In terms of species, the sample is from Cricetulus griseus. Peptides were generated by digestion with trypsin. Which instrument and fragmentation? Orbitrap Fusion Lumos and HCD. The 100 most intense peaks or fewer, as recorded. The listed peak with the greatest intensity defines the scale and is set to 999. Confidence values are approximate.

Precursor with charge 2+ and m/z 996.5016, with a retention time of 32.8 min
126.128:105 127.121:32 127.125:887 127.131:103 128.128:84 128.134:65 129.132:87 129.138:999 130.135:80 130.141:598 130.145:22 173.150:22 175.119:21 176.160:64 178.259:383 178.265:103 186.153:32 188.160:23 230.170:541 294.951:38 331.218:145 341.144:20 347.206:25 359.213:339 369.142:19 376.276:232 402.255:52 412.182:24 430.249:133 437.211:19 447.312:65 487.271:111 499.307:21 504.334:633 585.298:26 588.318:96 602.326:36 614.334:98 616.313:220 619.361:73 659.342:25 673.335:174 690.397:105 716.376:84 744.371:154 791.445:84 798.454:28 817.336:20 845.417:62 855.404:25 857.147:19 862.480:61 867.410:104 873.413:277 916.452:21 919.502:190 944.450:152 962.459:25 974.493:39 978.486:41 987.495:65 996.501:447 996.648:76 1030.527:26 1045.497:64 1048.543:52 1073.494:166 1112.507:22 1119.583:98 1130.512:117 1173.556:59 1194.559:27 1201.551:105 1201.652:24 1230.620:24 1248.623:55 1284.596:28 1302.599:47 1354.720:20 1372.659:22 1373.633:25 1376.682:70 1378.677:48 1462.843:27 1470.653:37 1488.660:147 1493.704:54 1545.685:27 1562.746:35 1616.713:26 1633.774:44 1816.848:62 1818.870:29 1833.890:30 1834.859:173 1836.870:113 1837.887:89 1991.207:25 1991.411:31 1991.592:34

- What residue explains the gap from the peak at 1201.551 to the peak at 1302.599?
  The two peaks differ by 101.048; this matches threonine (T), residue mass 101.048.

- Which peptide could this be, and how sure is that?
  {"(+229.16)-EAGEGAEAEGATADGAK(+229.16)": "99%"}

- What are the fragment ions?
  y1 376.276; y2 447.312; y3 504.334; y4 619.361; y5 690.397; y6 791.445; y7 862.480; y8 919.502; y9 1048.543; y10 1119.583; y11 1248.623; y13 1376.682; y15 1562.746; y16 1633.774; b1 359.213; b2 430.249; b3 487.271; b4 616.313; b5 673.335; b6 744.371; b7 873.413; b8 944.450; b9 1073.494; b10 1130.512; b11 1201.551; b12 1302.599; b13 1373.633; b14 1488.660; b15 1545.685; b16 1616.713; y9-H2O 1030.527; y11-H2O 1230.620; b7-H2O 855.404; b10-H2O 1112.507; b12-H2O 1284.596; b14-H2O 1470.653; a1 331.218; a2 402.255; a4 588.318; a6 716.376; a7 845.417; a8 916.452; a9 1045.497; a11 1173.556; p-H2O++ 987.495; p++ 996.501; whole tag 230.170; reporter 126.128; reporter 127.121; reporter 127.125; reporter 127.131; reporter 128.128; reporter 128.134; reporter 129.132; reporter 129.138; reporter 130.135; reporter 130.141; reporter 130.145

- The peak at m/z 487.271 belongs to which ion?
  The peak at m/z 487.271 belongs to b3, i.e. the first 3 residues (EAG), charge 1+.